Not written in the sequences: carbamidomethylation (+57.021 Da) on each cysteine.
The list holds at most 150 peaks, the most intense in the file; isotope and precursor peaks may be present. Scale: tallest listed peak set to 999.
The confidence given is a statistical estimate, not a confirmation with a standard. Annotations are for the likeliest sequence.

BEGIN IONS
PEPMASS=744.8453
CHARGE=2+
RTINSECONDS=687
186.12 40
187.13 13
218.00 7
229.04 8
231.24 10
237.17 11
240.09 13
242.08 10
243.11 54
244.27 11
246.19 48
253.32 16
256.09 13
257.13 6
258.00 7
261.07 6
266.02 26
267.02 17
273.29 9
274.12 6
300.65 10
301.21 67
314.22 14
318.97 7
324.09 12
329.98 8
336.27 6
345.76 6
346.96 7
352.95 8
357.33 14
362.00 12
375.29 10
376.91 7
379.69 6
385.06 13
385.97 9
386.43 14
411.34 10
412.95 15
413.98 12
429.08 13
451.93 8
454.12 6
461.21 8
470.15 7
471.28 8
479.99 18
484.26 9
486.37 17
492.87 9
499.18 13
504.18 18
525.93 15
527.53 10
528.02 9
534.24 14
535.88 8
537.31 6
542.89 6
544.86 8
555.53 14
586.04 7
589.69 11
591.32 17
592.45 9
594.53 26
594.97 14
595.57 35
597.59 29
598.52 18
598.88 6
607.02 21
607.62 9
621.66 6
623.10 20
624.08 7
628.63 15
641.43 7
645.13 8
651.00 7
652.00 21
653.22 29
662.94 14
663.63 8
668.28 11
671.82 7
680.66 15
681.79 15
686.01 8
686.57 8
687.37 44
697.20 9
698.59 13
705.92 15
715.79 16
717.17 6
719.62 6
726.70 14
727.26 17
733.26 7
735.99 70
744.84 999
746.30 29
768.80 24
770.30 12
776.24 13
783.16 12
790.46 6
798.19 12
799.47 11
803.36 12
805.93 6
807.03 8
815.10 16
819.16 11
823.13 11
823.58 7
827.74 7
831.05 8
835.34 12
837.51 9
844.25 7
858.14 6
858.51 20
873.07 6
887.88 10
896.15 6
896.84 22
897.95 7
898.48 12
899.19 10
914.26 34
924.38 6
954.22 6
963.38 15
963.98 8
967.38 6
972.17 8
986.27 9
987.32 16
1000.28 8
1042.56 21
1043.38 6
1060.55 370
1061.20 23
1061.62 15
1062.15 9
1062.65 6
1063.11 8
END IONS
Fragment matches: 246.19 y2; 375.29 y3; 591.32 y5; 1060.55 y9; 687.37 y13^2; 301.21 b4; 898.48 b9; 735.99 precursor-H2O^2; 592.45 y5 13C
Ranking:
1. DAGGKPDQESEEVK (firm)
Error: +1.4 ppm | Share of listed intensity explained: 19% | Backbone bonds with an ion: 6 of 13 | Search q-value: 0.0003

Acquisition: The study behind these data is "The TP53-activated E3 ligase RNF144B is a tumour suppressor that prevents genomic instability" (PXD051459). Organism of origin: Mus musculus. Sample conditions: material: oncogene-expressing (E1A, HRas G12V) mouse embryonic fibroblasts; genotype: Rnf144b knockdown (shRNA); medium: DMEM with 10% FBS. Cleaved with trypsin. How were the spectra acquired? On Orbitrap Eclipse, using HCD. Fragments were measured at unit resolution, so match them within 0.5 m/z.